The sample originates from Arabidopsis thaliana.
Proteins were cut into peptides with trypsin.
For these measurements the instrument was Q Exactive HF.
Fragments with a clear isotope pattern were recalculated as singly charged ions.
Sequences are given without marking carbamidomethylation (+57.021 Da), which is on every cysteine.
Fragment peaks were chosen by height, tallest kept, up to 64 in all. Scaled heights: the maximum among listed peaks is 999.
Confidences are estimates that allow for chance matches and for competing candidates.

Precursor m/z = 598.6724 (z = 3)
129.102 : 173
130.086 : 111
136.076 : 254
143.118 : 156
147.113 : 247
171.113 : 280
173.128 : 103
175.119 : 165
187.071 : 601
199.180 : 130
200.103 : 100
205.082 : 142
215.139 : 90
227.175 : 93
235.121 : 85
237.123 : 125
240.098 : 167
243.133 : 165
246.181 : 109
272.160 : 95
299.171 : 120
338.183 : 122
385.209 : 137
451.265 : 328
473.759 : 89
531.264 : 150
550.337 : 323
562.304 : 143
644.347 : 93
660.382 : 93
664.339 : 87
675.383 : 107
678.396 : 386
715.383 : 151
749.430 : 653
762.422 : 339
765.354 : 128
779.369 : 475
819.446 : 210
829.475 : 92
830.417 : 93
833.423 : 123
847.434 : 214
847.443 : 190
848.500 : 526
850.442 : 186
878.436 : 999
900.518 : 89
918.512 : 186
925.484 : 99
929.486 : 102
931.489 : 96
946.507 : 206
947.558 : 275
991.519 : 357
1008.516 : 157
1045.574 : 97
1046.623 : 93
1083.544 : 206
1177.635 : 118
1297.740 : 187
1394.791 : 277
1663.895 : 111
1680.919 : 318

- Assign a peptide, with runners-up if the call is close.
  LGQTPHNVVVAQVLYR (very strong, 99%)

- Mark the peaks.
  136.076 imm Y
143.118 a2
171.113 b2
175.119 y1
200.103 internal-AQ
235.121 internal-PH
299.171 b3
338.183 y2
451.265 y3
473.759 b9²⁺
550.337 y4
678.396 y5
749.430 y6
819.446 a8
830.417 b8-NH3
847.443 b8
848.500 y7
918.512 a9
929.486 b9-NH3
946.507 b9
947.558 y8
1045.574 b10
1297.740 y11
1394.791 y12
1663.895 y15-NH3
1680.919 y15